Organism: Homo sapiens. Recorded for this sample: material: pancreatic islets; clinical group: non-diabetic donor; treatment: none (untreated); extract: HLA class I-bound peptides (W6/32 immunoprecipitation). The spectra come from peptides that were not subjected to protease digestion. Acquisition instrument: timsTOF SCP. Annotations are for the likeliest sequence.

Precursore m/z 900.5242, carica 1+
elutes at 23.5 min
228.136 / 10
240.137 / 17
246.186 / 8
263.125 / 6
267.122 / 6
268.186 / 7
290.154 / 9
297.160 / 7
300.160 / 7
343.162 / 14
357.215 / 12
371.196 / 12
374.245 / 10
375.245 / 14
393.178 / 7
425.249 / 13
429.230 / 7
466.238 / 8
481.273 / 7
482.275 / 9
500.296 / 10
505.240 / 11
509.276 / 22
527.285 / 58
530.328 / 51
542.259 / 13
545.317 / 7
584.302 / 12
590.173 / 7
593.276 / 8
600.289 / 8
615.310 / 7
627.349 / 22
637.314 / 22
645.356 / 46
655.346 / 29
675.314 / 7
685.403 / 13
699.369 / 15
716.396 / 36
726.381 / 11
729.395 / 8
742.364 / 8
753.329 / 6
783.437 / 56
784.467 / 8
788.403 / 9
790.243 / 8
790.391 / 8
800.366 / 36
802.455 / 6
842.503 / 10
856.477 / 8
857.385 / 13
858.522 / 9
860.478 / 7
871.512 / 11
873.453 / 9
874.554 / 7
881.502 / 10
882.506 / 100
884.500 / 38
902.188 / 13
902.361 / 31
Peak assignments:
882.51	precursor-H2O
527.29	b6
783.44	b8
530.33	y5
645.36	y6
716.40	y7
655.35	b7
509.28	b6-H2O
627.35	y6-H2O
699.37	y7-NH3
343.16	internal ADGV
371.20	b4
228.14	internal VQ
374.25	y3
246.19	y2
300.16	internal LAD
Possible sequences:
* ALADGVQKV, very high, 99%
Modifications: none | Elemental formula: C39H69N11O13 | Monoisotopic mass: 899.5076 Da | Backbone bonds with an ion: 6 of 8 | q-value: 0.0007 | Precursor neutral mass: 899.517 Da